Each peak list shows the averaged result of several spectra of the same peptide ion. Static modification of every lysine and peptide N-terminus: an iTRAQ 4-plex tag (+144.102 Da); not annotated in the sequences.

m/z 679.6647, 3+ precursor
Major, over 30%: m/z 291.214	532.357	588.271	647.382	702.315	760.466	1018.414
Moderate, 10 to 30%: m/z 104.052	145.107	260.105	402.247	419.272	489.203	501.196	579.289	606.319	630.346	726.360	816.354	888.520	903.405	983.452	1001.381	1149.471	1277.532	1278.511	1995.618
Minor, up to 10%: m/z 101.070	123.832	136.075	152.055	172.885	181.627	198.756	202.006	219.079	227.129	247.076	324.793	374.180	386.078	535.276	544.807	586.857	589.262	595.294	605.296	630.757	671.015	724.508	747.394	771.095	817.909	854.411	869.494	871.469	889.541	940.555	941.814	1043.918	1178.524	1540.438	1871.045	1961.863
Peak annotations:
* 101.070 = immonium Q
* 104.052 = immonium M
* 145.107 = tag ion
* 219.079 = int. DM-CO
* 247.076 = int. DM
* 260.105 = int. MQ
* 291.214 = y_1
* 374.180 = b_2
* 402.247 = y_2-NH3
* 419.272 = y_2
* 489.203 = b_3
* 532.357 = y_3
* 588.271 = b_4
* 630.346 = y_4-NH3
* 647.382 = y_4
* 702.315 = b_5
* 760.466 = y_5
* 816.354 = b_6
* 888.520 = y_6
* 903.405 = b_7
* 1001.381 = b_8-NH3
* 1018.414 = b_8
* 1149.471 = b_9
* 1277.532 = b_10
Interpretation: NDDVNNSDMQIDLQK (0.99)
Modifications: only the fixed ones
Molecular formula: C77[13C]6H137N23[15N]2O32S
Backbone bonds with an ion: 13 of 14
Residues the ladder does not order: N1-D2

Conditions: Sample organism: Plasmodium falciparum. Method used for fragmentation: HCD.